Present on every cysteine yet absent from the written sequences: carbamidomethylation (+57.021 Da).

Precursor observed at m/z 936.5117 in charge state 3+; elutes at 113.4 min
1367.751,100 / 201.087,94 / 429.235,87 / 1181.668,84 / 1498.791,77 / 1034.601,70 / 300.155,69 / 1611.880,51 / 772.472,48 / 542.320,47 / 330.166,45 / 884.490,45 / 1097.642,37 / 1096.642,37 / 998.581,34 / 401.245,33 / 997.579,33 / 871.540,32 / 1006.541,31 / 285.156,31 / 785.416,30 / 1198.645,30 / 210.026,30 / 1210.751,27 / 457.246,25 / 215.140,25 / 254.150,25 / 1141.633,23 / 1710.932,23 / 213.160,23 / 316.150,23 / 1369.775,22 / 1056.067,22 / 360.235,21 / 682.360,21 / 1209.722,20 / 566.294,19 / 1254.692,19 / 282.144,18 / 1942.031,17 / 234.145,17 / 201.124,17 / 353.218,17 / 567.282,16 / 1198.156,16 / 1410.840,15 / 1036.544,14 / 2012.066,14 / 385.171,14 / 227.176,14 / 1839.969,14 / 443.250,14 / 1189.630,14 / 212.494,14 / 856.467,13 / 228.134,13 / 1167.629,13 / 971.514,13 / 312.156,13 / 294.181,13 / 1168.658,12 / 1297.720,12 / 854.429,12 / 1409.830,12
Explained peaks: y3 +GKR (360.235), y7 (772.472), y8 +V (871.540), y9 +Y (1034.601), y10 +F (1181.668), y11 +W (1367.751), y12 +M (1498.791), y13 +L (1611.880), y14 +V (1710.932), y15 +E (1839.969), y17 +AT (2012.066), y17^2 (1006.541), y18^2 +V (1056.067), y21^2 +NGL (1198.156), y22^2 +L (1254.692), b2 +EA (201.087), b3 +V (300.155), y21-NH3^2 (1189.630), b3-H2O (282.144), b6-H2O (566.294), b6-NH3 (567.282), int(VL) (213.160), int(II) (227.176), int(LN) (228.134), int(LNG) (285.156), int(TEVL) (443.250)
Putative IDs:
  EAVLNGLVATEVLMWFYVGEIIGKR, probability 99%
Modifications: none
Molecular formula: C131H207N31O35S
Error: +1.5 ppm
Intensity explained: 50%
Cleavages seen: 15 of 24
Source protein: ATP synthase F(0) complex subunit g, mitochondrial (ATP5MG, O75964)
Measured neutral mass: 2806.513 Da
Residues whose order the peaks leave open: E1-A2, N5-L7, A9-T10, G19-I22, G23-R25
Probably co-isolated: ITDVIPSEAINELTVLVLVNTIYFK, charge 3, m/z 935.53; its peaks: b2 (215.140), y2 (294.181), b3 (330.166), b4 (429.235), y3 (457.246), b5 (542.320), y6 (785.416), y7 (884.490), y8 (997.579), y9 (1096.642), y10 (1209.722)

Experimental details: Source species: Homo sapiens. Sample conditions: material: lung tissue; clinical group: lung adenocarcinoma tumor; method: nanoLC-MS/MS, Q Exactive Plus, data-dependent, label-free. Protein cleavage by trypsin. Fragmentation used: HCD.